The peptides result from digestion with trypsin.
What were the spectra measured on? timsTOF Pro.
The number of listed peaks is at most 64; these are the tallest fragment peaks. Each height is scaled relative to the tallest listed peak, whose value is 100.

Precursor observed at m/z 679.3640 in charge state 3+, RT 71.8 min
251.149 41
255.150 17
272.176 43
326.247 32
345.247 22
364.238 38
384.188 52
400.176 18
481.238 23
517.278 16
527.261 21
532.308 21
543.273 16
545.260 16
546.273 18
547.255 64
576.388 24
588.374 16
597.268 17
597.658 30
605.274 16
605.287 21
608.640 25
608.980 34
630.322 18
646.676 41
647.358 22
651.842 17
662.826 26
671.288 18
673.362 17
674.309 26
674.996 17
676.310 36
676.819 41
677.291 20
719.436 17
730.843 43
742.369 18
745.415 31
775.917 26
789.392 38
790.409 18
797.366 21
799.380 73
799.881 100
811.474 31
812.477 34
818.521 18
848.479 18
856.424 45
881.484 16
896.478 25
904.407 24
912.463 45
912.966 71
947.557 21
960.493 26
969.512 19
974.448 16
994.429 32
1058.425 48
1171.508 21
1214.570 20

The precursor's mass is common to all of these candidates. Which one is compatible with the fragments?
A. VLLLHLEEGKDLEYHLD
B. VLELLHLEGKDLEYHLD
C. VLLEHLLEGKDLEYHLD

Option A, VLLLHLEEGKDLEYHLD. Per candidate, the matched b and y ions number 14 for A, 9 for B and 10 for C.

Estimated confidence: 99%
Ion assignments: 799.881 (y13++ 13C), 799.380 (y13++), 912.966 (y15++ 13C), 547.255 (y4+), 384.188 (y3+), 912.463 (y15++), 730.843 (y12++), 364.238 (int(LLH)), 789.392 (y6+), 326.247 (b3+), 745.415 (b13++), 960.493 (y16-NH3++), 674.309 (y11++), 576.388 (b5+), 904.407 (y7+), 947.557 (b8+), 818.521 (b7+), 673.362 (parent-H2O+++), 545.260 (y9++)